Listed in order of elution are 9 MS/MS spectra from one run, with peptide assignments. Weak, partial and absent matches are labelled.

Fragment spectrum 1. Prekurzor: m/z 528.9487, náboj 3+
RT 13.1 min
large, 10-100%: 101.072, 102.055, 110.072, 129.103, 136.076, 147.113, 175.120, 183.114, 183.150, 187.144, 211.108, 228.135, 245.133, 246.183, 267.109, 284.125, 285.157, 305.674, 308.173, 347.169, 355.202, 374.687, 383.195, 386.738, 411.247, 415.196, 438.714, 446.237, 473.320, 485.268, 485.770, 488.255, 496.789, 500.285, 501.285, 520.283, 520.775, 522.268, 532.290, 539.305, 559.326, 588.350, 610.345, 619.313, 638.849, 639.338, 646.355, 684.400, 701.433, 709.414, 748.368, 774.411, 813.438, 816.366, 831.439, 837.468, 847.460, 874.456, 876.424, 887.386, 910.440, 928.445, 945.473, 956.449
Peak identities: 101.072: imm. Q | 102.055: imm. E | 110.072: imm. H | 175.120: y1+ | 305.674: y5++ | 308.173: b2+ | 355.202: y6++ | 374.687: b6++ | 411.247: y3+ | 438.714: b7++ | 488.255: b8++ | 522.268: b4+ | 532.290: y9++ | 539.305: y4+ | 610.345: y5+ | 619.313: b5+ | 639.338: y11++ | 709.414: y6+ | 748.368: b6+ | 837.468: y7+ | 876.424: b7+
Sequence: K[+42.0106]HVDPEQVAQHVR (high)
Chemical formula: C68H109N23O21 | Theoretical neutral mass: 1583.8168 Da | Cleavages seen: 9 of 12
Likely also present: LNGQSLVGDR [z=2] - 228.135: b2+ | 285.157: b3+ | 347.169: y3+ | 446.237: y4+ | 559.326: y5+ | 646.355: y6+ | 774.411: y7+ | 831.439: y8+ | 945.473: y9+

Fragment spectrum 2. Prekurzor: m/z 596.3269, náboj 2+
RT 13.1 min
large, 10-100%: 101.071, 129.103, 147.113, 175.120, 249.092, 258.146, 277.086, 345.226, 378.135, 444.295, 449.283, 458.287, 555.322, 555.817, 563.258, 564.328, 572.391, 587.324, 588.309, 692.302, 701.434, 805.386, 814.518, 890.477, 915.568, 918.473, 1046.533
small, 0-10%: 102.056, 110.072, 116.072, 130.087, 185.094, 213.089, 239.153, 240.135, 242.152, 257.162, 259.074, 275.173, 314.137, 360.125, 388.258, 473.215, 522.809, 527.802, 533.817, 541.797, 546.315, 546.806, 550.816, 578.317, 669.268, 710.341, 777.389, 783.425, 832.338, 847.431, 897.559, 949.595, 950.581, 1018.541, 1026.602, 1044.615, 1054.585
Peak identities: -
Sequence: no confident match
Several fragments fit a peptide of similar m/z: RQYDEILQK [z=2] - 147.113: y1+ | 275.173: y2+ | 388.258: y3+ | 563.258: b4+ | 692.302: b5+ | 805.386: b6+ | 918.473: b7+ | 1046.533: b8+

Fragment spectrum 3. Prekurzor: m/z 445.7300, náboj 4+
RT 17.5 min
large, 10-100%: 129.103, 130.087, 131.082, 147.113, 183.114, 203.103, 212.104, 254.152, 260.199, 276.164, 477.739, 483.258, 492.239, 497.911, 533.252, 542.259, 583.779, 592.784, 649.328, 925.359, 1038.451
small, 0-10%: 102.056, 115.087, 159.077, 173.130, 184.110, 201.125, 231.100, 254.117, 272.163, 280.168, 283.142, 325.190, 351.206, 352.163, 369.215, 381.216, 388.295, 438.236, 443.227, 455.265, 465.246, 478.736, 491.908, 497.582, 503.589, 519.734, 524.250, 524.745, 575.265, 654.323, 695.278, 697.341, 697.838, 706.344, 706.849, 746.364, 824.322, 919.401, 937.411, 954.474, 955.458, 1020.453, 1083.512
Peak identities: 102.056: imm. E | 129.103: y1-H2O+ | 130.087: y1-NH3+ | 147.113: y1+ | 203.103: a2+ | 231.100: b2+ | 260.199: y2+ | 477.739: y8++ | 954.474: y8+
Sequence: TEMLTHLHEALEDIK (low)

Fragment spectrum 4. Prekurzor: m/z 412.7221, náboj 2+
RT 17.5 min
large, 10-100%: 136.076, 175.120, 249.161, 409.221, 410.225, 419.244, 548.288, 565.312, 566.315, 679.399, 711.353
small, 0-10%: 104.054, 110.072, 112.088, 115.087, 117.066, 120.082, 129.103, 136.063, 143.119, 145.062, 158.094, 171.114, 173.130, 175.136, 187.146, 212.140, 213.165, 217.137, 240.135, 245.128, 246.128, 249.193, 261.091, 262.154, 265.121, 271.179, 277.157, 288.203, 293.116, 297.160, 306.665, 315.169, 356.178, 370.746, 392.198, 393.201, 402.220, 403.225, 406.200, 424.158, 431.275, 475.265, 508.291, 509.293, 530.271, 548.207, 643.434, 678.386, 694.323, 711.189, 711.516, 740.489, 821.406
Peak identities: -
Sequence: unidentified

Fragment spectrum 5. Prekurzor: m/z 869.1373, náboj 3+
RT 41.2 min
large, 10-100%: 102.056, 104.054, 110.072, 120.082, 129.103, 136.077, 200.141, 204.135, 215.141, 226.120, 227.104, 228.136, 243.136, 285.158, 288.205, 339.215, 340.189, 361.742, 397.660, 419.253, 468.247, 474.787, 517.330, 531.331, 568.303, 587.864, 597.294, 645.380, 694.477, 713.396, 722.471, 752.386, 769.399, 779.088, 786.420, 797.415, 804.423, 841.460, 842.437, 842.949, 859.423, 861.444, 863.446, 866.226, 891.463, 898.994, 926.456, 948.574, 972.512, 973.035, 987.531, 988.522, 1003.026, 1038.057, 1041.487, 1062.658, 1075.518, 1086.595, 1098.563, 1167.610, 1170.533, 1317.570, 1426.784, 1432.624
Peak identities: -
Sequence: unassigned

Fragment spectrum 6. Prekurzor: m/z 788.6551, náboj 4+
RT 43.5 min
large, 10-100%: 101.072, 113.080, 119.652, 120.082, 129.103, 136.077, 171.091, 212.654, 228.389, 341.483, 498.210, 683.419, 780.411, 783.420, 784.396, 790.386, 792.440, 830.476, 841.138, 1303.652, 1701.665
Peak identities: 120.082: imm. F | 780.411: y13++ | 783.420: y6+ | 784.396: precursor-NH3++++ | 1303.652: b13+
Sequence: AVSM[+15.9949]LEAINGMGLFAALEKGMFADISRHR (very low) or AVSMLEAINGM[+15.9949]GLFAALEKGMFADISRHR (very low)

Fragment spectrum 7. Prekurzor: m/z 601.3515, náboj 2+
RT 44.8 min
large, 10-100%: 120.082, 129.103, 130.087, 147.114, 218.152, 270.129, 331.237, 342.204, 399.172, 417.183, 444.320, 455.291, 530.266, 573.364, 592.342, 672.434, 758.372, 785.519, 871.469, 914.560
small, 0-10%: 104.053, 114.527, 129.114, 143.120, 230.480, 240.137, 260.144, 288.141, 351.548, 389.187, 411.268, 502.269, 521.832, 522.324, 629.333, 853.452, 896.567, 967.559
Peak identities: 104.053: imm. M | 129.103: y1-H2O+ | 130.087: y1-NH3+ | 143.120: imm. K(ac) | 147.114: y1+ | 331.237: y3+ | 342.204: int(VLE) | 502.269: a4+ | 530.266: b4+ | 573.364: y5+ | 592.342: precursor-H2O++ | 629.333: b5+ | 672.434: y6+ | 853.452: b7-H2O+ | 871.469: b7+
Sequence: EMVK[+42.0106]VLEALK (low) or [+42.0106]-EMVKVLEALK (very low)

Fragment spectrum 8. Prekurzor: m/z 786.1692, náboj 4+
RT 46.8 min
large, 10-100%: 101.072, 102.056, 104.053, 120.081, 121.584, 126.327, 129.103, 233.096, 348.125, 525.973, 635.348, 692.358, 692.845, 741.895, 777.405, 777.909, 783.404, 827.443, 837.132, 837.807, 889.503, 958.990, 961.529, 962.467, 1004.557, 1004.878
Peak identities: -
Sequence: no confident match

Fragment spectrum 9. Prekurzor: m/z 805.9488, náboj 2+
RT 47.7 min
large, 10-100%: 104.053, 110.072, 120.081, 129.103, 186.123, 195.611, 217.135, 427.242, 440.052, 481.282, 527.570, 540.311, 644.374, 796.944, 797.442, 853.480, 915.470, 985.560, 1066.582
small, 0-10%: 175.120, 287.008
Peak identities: -
Sequence: unknown

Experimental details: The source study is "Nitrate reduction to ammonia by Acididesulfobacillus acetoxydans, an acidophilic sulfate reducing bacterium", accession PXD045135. The sample originates from Acididesulfobacillus acetoxydans. enzyme=trypsin. Spectra were acquired by HCD fragmentation; the instrument was Orbitrap Exploris 480.